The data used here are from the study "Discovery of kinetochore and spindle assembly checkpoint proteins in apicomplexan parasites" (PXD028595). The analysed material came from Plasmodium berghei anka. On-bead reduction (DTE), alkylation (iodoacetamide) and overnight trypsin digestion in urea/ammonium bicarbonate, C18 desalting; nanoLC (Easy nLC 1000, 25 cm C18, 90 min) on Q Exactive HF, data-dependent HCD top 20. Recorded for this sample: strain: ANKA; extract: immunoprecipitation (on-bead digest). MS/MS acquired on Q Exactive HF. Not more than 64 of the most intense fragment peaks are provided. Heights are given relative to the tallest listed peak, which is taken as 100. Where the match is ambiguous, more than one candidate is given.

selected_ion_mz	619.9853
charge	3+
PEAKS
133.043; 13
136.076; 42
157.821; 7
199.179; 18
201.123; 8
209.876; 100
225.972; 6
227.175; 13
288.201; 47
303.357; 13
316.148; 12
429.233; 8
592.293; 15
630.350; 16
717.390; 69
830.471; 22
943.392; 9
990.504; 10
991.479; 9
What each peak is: y2 +IR (288.201), y5 +NLD (630.350), y6 +S (717.390), y7 +I (830.471), y8 +C[Carbamidomethyl] (990.504), b2 +II (227.175), b4 +SD (429.233), a2 (199.179), internal IS (201.123), internal ISD (316.148), immonium C(cam) (133.043), immonium Y (136.076)
Potential peptides: {"IISDLYYC[Carbamidomethyl]ISNLDIR": "firm"}
Calculated monoisotopic mass: 1856.9342 Da
Matched intensity: 63%
Observed mass: 1856.934 Da
Order not fixed by the main ion series: S3-D4, L5-Y7, N11-D13, I14-R15